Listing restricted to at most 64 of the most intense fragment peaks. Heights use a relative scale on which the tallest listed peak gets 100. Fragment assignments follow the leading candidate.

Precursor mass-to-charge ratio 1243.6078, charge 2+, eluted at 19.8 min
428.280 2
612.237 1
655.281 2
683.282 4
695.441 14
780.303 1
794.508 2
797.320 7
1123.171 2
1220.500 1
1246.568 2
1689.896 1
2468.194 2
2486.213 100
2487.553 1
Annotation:
428.280  y4
695.441  y7 +PGI
794.508  y8 +V
1689.896  y15
683.282  b5
797.320  b6 +N
1220.500  b9 +PYY
780.303  b6-NH3
655.281  a5
2486.213  parent
Top candidate: FDYAWNPYYGTWQVPGIALPK
Assignment confidence: very likely
Elemental formula: C123H164N26O30; Precursor error: -3.9 ppm; Explained intensity: 95%; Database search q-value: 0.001; Measured neutral mass: 2485.201 Da

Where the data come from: The sample was digested using trypsin. Tandem mass spectra were obtained on timsTOF Pro by means of CID fragmentation.